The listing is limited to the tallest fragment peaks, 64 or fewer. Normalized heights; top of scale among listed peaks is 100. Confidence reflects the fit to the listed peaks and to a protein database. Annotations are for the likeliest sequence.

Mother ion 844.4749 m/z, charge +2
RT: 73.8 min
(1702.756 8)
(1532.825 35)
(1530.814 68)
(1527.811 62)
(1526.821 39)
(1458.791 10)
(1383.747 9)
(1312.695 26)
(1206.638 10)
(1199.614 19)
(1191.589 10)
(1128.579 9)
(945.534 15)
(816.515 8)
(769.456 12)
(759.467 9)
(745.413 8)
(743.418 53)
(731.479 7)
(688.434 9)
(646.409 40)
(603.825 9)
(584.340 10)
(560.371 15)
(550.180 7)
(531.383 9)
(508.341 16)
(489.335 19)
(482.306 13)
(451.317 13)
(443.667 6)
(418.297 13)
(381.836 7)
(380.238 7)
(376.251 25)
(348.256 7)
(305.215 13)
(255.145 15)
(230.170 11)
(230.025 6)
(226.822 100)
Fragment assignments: 482.306: y4+, 743.418: y6+ +NF, 1128.579: y10+, 1199.614: y11+ +A, 1312.695: y12+ +I, 376.251: b1+ +(+304.21)-A, 489.335: b2+ +I, 560.371: b3+ +A, 688.434: b4+ +Q, 759.467: b5+ +A, 945.534: b7+ +AD, 1206.638: b9+ +NF, 255.145: y2-NH3+, 348.256: a1+, 305.215: cleaved tag
First choice: (+304.21)-AIAQAADNFPIPR
Estimated confidence: 99%
Alternatives: none in contention
Formula: C70[13C]7H123N19[15N]2O21; Calculated monoisotopic mass: 1686.9378 Da; Share of listed intensity explained: 33%; From protein: Putative transcriptional regulator (Bd1722, Q6MMB4); Position in protein: 207-219; Species: Bdellovibrio bacteriovorus; Order not shown by the fragments: A6-D7, N8-F9, P10-R13

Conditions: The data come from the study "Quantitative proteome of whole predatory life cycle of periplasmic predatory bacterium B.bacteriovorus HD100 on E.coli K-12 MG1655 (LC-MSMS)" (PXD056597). Sample source (organism): Bdellovibrio bacteriovorus HD100. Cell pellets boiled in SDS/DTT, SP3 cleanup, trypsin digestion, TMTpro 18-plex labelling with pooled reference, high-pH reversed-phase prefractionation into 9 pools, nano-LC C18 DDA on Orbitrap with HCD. Recorded for this sample: strain: HD100 and K-12 MG1655; material: cell pellet; genotype: wild type; medium: Ca/HEPES buffer. The proteins were cleaved with trypsin. The instrument was Orbitrap Fusion Lumos.